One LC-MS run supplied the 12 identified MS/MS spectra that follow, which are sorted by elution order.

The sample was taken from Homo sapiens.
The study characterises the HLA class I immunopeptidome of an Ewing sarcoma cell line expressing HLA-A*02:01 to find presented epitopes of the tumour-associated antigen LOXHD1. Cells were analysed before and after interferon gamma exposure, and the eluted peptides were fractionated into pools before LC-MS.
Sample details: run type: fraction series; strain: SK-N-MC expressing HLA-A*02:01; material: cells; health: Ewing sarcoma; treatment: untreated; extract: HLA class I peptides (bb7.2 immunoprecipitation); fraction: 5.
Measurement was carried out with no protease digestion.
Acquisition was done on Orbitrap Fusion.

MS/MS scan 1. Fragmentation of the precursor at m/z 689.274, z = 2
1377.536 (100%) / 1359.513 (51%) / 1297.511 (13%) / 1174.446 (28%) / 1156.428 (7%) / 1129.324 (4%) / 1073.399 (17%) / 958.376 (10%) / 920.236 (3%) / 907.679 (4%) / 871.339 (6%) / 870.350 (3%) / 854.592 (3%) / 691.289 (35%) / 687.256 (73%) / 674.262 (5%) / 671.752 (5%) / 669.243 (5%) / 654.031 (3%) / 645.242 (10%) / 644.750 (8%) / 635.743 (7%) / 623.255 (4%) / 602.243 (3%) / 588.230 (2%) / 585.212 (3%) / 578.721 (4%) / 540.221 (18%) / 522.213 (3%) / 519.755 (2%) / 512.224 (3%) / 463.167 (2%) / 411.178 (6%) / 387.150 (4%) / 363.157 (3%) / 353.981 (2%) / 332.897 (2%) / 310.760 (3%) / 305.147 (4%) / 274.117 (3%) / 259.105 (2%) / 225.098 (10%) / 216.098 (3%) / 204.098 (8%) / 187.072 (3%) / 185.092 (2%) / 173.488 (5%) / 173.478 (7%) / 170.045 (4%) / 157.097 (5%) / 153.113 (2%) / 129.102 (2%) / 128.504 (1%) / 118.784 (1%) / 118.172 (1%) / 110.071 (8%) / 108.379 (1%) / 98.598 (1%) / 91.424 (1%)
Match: HSWEM[Oxidation]PSSDTNA, probability 99%
Labelled peaks: y2 = 204.098; y3 = 305.147; y7 = 691.289; b2 = 225.098; b3 = 411.178; b4 = 540.221; b5 = 687.256; b7 = 871.339; b8 = 958.376; b9 = 1073.399; b10 = 1174.446; b11^2+ = 644.750; y2-NH3 = 187.072; y7-NH3 = 674.262; b4-H2O = 522.213; b5-CH4SO = 623.255; b5-H2O = 669.243; b10-H2O = 1156.428; b10-H2O^2+ = 578.721; b11-H2O^2+ = 635.743; a4 = 512.224; precursor = 1377.536; internal-PS-CO = 157.097; internal-PS = 185.092; internal-TN = 216.098; internal-SW = 274.117; internal-PSSD = 387.150; internal-WEM[Oxidation] = 463.167; internal-PSSDTN = 602.243; H immonium = 110.071

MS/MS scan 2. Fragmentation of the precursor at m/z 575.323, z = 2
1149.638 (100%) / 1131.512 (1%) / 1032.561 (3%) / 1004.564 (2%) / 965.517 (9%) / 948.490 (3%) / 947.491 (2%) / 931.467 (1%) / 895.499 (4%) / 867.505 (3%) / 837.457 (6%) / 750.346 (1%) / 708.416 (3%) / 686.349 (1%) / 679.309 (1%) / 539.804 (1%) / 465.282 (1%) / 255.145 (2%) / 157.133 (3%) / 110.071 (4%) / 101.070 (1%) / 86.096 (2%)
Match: ALQESRPLHV, probability 99%
Labelled peaks: y2 = 255.145; y4 = 465.282; y6 = 708.416; y7 = 837.457; y8 = 965.517; y9^2+ = 539.804; b8 = 895.499; b9 = 1032.561; y8-NH3 = 948.490; a2 = 157.133; a8 = 867.505; a9 = 1004.564; precursor = 1149.638; L/I immonium = 86.096; Q immonium = 101.070; H immonium = 110.071

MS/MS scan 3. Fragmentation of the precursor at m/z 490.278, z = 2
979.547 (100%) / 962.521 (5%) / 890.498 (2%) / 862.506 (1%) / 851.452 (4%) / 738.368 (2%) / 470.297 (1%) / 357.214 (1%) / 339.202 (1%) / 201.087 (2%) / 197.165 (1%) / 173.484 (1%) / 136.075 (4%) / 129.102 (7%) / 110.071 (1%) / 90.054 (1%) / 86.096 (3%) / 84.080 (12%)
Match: KLDKLYEA, probability 90%
Labelled peaks: y1 = 90.054; y6 = 738.368; y7 = 851.452; b3 = 357.214; b7 = 890.498; y2-H2O = 201.087; b3-H2O = 339.202; a7 = 862.506; precursor = 979.547; K-NH3 immonium = 84.080; L/I immonium = 86.096; Y immonium = 136.075

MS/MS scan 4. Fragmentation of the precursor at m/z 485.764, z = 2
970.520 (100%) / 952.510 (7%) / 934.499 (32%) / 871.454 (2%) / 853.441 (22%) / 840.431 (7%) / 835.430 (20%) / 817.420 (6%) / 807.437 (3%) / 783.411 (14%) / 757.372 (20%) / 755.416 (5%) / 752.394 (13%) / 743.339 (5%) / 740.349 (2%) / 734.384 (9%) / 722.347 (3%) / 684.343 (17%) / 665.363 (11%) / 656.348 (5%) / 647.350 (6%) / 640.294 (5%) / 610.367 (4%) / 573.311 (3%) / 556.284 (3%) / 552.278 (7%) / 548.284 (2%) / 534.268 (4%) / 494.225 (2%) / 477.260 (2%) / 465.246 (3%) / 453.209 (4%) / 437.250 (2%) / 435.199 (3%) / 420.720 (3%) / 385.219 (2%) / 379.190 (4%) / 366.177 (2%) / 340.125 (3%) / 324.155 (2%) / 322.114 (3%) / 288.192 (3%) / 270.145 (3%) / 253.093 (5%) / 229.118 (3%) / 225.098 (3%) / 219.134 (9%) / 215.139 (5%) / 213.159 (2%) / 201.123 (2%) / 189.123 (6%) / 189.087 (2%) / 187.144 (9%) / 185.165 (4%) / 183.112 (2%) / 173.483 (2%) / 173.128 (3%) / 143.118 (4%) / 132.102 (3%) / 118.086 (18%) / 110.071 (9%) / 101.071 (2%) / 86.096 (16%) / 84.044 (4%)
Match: VLDHSLSTV, probability 99%
Labelled peaks: y1 = 118.086; y2 = 219.134; y8 = 871.454; b2 = 213.159; b4 = 465.246; b5 = 552.278; b6 = 665.363; b7 = 752.394; b8 = 853.441; y2-H2O = 201.123; b5-H2O = 534.268; b6-H2O = 647.350; b7-H2O = 734.384; b8-H2O = 835.430; a2 = 185.165; a4 = 437.250; precursor = 970.520; internal-DHS-H2O = 322.114; internal-DHS = 340.125; internal-LDH = 366.177; internal-LDHS = 453.209; L/I immonium = 86.096; H immonium = 110.071
Probably co-isolated: RLDNGQVGL [z=2] - y1 = 132.102; y2 = 189.123; y3 = 288.192; b3 = 385.219; b5 = 556.284; b6 = 684.343; b7 = 783.411; b8 = 840.431

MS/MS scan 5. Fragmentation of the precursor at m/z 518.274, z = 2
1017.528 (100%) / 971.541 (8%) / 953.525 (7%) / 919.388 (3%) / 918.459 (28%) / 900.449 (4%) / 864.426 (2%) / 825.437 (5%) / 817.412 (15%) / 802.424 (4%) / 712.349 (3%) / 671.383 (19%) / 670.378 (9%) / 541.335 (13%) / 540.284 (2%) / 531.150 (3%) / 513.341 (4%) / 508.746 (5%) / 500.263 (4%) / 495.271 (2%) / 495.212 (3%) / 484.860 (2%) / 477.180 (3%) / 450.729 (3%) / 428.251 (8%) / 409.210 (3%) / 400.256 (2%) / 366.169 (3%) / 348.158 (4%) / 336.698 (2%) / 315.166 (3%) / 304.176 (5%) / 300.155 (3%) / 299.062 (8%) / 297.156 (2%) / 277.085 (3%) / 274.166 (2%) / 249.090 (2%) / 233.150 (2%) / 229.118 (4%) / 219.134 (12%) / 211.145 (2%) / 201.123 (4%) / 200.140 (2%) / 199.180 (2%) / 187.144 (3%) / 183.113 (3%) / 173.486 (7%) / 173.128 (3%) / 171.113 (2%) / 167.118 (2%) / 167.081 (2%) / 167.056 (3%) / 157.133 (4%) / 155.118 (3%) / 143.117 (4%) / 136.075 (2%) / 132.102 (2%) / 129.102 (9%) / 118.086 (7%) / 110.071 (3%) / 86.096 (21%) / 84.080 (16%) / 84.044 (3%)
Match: KADILEM[Oxidation]TV, probability 99%
Labelled peaks: y1 = 118.086; y2 = 219.134; y3 = 366.169; y4 = 495.212; b2 = 200.140; b3 = 315.166; b4 = 428.251; b5 = 541.335; b6 = 670.378; b7 = 817.412; b7^2+ = 409.210; b8 = 918.459; y2-H2O = 201.123; y3-H2O = 348.158; b2-NH3 = 183.113; b3-H2O = 297.156; b8-H2O = 900.449; b8-H2O^2+ = 450.729; a4 = 400.256; a5 = 513.341; internal-ADI = 300.155; E-H2O immonium = 84.044; K-NH3 immonium = 84.080; L/I immonium = 86.096

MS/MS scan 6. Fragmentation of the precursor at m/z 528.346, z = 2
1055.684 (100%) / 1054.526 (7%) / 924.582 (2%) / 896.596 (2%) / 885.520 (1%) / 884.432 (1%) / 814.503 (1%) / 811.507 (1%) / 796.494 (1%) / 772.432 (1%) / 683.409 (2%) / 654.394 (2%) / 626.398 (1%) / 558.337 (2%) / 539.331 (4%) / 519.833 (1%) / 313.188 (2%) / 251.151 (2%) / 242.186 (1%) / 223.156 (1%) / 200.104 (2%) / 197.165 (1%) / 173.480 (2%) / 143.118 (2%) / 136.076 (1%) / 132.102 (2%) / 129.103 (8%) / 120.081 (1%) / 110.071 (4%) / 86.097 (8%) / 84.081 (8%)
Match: KLAQLKELI, probability 85% or LKEVVNKLI, probability 10%
Labelled peaks, assuming the first: y1 = 132.102; y7 = 814.503; b2 = 242.186; b7 = 811.507; b8 = 924.582; y7-H2O = 796.494; a8 = 896.596; precursor-NH3^2+ = 519.833; precursor = 1055.684; K-NH3 immonium = 84.081; L/I immonium = 86.097

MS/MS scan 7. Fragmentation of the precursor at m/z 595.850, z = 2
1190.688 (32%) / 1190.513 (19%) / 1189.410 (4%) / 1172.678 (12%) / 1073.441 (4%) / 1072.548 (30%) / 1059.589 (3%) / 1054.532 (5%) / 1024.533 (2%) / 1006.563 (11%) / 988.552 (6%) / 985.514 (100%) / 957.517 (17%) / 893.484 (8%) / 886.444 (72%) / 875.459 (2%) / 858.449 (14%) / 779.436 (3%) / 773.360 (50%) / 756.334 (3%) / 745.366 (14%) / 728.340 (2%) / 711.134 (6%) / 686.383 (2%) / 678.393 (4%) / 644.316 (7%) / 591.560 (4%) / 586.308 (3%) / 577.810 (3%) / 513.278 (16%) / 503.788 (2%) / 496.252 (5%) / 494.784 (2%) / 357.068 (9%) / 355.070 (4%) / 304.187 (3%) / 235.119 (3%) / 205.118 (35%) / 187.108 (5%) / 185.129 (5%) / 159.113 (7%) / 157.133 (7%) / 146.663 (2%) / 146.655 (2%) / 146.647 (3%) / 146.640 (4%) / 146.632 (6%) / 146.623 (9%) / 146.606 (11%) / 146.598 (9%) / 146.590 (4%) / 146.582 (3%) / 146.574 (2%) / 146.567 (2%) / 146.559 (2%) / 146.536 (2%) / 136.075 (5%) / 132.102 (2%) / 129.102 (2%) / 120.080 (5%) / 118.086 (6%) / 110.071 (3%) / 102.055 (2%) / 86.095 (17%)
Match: ALLNTPHIQAL, probability 90%
Labelled peaks: y1 = 132.102; y6 = 678.393; y7 = 779.436; y8 = 893.484; y9 = 1006.563; y9^2+ = 503.788; b2 = 185.129; b9 = 988.552; b9^2+ = 494.784; b10 = 1059.589; a2 = 157.133; precursor = 1190.688; L/I immonium = 86.095; H immonium = 110.071

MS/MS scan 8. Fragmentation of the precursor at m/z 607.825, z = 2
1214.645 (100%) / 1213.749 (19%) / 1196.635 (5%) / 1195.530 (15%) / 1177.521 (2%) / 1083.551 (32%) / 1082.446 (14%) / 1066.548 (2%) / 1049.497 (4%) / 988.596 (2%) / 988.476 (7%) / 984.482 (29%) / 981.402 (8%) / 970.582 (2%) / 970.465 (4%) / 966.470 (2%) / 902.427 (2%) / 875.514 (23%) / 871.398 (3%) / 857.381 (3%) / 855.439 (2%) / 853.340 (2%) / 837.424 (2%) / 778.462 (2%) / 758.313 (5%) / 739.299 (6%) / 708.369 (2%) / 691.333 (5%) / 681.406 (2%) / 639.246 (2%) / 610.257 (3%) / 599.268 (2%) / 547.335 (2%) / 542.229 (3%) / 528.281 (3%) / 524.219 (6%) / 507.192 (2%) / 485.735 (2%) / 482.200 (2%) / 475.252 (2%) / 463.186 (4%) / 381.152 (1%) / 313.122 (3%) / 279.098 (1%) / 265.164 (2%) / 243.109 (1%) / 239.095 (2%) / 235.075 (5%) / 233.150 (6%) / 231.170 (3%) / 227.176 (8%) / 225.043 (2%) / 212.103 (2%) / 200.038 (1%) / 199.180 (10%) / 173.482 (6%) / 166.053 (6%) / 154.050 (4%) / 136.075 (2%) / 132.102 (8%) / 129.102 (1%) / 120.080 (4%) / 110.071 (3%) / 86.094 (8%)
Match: IIDQHTFEVL, probability 99%
Labelled peaks: y1 = 132.102; y2 = 231.170; y8 = 988.476; b2 = 227.176; b6 = 708.369; b7 = 855.439; b8 = 984.482; b9 = 1083.551; y8-H2O = 970.465; y8-H2O^2+ = 485.735; b7-H2O = 837.424; b8-H2O = 966.470; a2 = 199.180; precursor = 1214.645; internal-DQH = 381.152; internal-DQHT = 482.200; H immonium = 110.071; F immonium = 120.080
Probably co-isolated: SM[Oxidation]LDFENQTL [z=2] - y2 = 233.150; b2 = 235.075; b4 = 463.186; y4 = 475.252; b5 = 610.257; b6 = 739.299; b7 = 853.340; b8 = 981.402; b9 = 1082.446

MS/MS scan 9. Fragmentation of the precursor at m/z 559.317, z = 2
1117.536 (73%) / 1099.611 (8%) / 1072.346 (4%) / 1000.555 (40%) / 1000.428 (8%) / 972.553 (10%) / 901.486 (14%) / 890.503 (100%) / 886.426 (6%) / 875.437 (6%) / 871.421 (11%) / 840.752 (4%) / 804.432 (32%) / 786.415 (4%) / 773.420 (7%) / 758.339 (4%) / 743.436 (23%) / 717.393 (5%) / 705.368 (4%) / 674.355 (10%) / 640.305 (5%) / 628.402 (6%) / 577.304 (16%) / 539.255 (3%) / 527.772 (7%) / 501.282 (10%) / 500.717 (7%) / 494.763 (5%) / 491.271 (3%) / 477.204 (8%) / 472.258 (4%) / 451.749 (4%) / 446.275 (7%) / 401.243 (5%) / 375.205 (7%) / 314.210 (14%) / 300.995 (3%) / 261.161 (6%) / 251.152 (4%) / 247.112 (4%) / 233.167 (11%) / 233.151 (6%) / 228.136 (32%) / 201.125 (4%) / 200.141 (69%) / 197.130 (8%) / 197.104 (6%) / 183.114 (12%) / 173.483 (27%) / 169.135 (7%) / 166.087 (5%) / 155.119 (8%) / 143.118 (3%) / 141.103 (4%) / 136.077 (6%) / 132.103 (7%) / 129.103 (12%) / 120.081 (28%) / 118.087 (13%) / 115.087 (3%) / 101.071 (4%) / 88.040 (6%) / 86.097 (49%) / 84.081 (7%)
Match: NLFDKVSPVV, probability 99%
Labelled peaks: y1 = 118.087; y3 = 314.210; y4 = 401.243; y6 = 628.402; y7 = 743.436; y8 = 890.503; b2 = 228.136; b3 = 375.205; b6 = 717.393; b7 = 804.432; b8 = 901.486; b9 = 1000.555; b7-H2O = 786.415; a2 = 200.141; a9 = 972.553; internal-PV-CO = 169.135; internal-PV = 197.130; internal-LF-CO = 233.167; internal-LF = 261.161; K-NH3 immonium = 84.081; L/I immonium = 86.097; D immonium = 88.040; F immonium = 120.081

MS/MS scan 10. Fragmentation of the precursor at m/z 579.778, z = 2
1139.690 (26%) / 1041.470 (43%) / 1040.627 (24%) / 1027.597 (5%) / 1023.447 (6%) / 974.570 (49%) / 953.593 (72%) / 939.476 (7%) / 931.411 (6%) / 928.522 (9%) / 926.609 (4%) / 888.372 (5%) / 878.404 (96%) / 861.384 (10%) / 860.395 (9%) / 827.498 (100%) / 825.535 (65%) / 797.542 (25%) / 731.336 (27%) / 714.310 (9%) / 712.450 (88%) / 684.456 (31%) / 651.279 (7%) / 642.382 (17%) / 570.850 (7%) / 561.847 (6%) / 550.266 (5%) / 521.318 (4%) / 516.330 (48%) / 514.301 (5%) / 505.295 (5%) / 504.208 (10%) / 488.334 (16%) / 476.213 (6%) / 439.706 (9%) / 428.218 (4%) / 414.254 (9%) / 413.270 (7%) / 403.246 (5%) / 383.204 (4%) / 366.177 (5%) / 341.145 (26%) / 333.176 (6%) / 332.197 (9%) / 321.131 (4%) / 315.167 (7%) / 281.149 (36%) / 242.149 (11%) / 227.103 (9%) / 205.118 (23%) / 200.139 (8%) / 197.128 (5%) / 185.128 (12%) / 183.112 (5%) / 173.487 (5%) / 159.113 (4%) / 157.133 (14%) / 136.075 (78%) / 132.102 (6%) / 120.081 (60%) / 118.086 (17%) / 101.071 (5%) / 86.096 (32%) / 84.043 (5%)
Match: QVPENYFYV, probability 95%
Labelled peaks: y1 = 118.086; y2 = 281.149; y3 = 428.218; y7 = 931.411; b6 = 731.336; b7 = 878.404; b8 = 1041.470; b5-H2O = 550.266; b6-NH3 = 714.310; b7-H2O = 860.395; b7-NH3 = 861.384; a1 = 101.071; a2 = 200.139; internal-PEN = 341.145; internal-PENY = 504.208; internal-PENYF = 651.279; E-H2O immonium = 84.043; F immonium = 120.081; Y immonium = 136.075
Probably co-isolated: ALFPERITVL [z=2] - y1 = 132.102; b2 = 185.128; b3 = 332.197; y7 = 827.498; b8 = 928.522; y8 = 974.570; b9 = 1027.597

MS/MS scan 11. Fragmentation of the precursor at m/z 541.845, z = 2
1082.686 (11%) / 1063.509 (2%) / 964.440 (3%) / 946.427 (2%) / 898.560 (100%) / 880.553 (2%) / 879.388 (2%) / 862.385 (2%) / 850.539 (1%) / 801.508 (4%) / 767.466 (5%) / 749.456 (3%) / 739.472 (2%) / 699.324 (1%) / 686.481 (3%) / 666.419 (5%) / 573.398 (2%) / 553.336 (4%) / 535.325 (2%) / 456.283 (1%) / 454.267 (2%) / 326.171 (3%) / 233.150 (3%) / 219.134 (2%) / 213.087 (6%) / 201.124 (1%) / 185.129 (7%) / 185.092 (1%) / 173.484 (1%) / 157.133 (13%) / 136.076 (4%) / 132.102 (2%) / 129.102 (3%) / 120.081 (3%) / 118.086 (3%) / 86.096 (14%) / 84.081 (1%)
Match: ALPDIKVLTL, probability 99%
Labelled peaks: y1 = 132.102; y2 = 233.150; y5 = 573.398; y6 = 686.481; y7 = 801.508; y8 = 898.560; b2 = 185.129; b8 = 850.539; y8-H2O = 880.553; a2 = 157.133; precursor = 1082.686; internal-PD-CO = 185.092; internal-PD = 213.087; internal-LPD = 326.171; internal-PDIK = 454.267; internal-DIKV = 456.283; internal-PDIKV = 553.336; internal-PDIKVL = 666.419; K-NH3 immonium = 84.081; L/I immonium = 86.096

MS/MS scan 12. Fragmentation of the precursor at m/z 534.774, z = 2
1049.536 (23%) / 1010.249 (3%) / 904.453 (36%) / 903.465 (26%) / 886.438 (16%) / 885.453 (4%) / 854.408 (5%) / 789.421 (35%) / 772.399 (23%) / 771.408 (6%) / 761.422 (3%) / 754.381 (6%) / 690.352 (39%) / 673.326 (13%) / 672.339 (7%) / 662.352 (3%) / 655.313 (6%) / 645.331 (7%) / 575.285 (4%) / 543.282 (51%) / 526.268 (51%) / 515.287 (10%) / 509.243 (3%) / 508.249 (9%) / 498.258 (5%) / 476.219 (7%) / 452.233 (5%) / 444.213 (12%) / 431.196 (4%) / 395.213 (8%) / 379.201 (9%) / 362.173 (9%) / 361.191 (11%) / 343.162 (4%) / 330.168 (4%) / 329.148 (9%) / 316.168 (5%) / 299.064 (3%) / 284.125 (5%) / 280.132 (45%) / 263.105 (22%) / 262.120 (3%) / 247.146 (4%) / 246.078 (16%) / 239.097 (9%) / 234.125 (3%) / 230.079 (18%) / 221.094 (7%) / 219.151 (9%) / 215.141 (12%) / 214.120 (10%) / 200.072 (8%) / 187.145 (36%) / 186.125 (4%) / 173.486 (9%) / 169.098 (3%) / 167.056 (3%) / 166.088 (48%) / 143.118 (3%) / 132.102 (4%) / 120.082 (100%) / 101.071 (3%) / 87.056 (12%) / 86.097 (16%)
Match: TLDNVFVNF, probability 99%
Labelled peaks: y1 = 166.088; y2 = 280.132; y3 = 379.201; y4 = 526.268; y7 = 854.408; b2 = 215.141; b3 = 330.168; b4 = 444.213; b5 = 543.282; b6 = 690.352; b7 = 789.421; b8 = 903.465; y2-H2O = 262.120; y2-NH3 = 263.105; y3-H2O = 361.191; y3-NH3 = 362.173; y4-NH3 = 509.243; b6-H2O = 672.339; b6-NH3 = 673.326; b7-H2O = 771.408; b7-NH3 = 772.399; b8-H2O = 885.453; b8-NH3 = 886.438; a2 = 187.145; a5 = 515.287; a6 = 662.352; a7 = 761.422; internal-NV-CO = 186.125; internal-NV = 214.120; internal-VF-CO = 219.151; internal-DN = 230.079; internal-VF = 247.146; internal-DNV = 329.148; internal-LDN = 343.162; internal-DNVF = 476.219; L/I immonium = 86.097; N immonium = 87.056; F immonium = 120.082